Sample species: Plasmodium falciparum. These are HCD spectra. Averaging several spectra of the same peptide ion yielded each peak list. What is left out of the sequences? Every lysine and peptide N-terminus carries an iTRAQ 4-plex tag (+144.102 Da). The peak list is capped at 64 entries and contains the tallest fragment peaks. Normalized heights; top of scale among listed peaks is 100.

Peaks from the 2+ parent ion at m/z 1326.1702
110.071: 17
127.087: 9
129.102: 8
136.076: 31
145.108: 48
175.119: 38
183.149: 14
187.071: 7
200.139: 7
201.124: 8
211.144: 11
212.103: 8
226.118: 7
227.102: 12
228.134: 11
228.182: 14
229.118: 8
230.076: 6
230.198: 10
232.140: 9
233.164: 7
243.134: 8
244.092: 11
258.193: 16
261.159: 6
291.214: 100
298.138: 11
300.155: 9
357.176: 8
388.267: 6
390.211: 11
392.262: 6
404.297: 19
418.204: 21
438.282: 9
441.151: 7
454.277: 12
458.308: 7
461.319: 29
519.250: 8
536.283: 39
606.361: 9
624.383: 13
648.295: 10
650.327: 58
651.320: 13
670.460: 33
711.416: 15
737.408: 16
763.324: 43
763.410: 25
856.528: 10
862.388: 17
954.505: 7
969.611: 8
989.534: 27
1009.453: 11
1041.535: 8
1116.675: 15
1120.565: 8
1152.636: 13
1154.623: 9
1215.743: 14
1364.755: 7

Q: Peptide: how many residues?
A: Its length is 20 residues.

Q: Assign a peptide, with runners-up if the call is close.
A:
- IYDNILEDVYDLSNESYGIK | secure

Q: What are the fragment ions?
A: imm Y (136.076) | tag ion (145.108) | a1 (230.198) | b1 (258.193) | y1 (291.214) | y2 (404.297) | y3 (461.319) | b3 (536.283) | y4 (624.383) | b4 (650.327) | b4 13C (651.320) | y5 (711.416) | b5 (763.410) | y7 (954.505) | y8 (1041.535) | b8 (1120.565) | y9 (1154.623)